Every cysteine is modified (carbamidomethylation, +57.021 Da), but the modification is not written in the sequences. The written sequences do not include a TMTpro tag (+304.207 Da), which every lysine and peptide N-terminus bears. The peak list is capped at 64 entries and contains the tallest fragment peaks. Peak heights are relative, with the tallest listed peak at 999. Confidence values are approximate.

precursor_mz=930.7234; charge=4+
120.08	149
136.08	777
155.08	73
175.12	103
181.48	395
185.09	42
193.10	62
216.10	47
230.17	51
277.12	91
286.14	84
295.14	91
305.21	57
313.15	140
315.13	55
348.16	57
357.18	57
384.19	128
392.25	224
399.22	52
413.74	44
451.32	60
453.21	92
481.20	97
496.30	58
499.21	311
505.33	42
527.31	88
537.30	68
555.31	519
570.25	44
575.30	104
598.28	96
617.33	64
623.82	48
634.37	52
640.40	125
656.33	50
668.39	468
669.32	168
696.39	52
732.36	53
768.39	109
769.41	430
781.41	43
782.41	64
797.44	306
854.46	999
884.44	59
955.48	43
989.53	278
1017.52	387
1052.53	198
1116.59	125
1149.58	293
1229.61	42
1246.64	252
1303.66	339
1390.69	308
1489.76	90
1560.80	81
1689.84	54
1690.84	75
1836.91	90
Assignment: SYIEGYVPSQADVAVFEAVSGPPPADLCHALR (99%)
Formula: C161[13C]7H256N40[15N]2O51S
Error: +0.5 ppm
Share of listed intensity explained: 85%
Bond coverage: 22 of 31
Source protein: Elongation factor 1-beta (Eef1b, O70251)
Position in protein: 23-54
Taxon: Mus musculus
Peaks accounted for: 854.46 = b5, 136.08 = imm Y, 555.31 = b2, 668.39 = b3, 769.41 = y6, 1017.52 = b6, 1303.66 = y12, 499.21 = internal-PSQAD, 1390.69 = y13, 797.44 = b4, 1149.58 = y10, 989.53 = a6, 1246.64 = y11, 392.25 = b1, 1052.53 = y9, 120.08 = imm F, 313.15 = internal-PSQ, 384.19 = internal-PSQA, 1116.59 = b7, 640.40 = a3, 575.30 = y10 2+, 175.12 = y1, 598.28 = internal-PSQADV, 277.12 = internal-FE, 295.14 = internal-PSQ-H2O, 1489.76 = y14, 1836.91 = y17, 527.31 = a2, 286.14 = internal-ADV, 1560.80 = y15, 1690.84 = y16 13C, 155.08 = internal-GP, 537.30 = b2-H2O, 884.44 = y7, 496.30 = y4, 305.21 = intact tag, 348.16 = internal-FEA, 357.18 = internal-ADVA, 315.13 = internal-QAD, 1689.84 = y16, 656.33 = y5, 623.82 = y11 2+, 216.10 = internal-SQ, 955.48 = y8, 1229.61 = y11-NH3, 185.09 = internal-PS

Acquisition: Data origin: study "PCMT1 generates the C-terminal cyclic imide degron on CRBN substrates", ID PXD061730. The study's record names Homo sapiens and Mus musculus. Proteolysis: trypsin. MS/MS on Orbitrap Eclipse, fragmentation by HCD.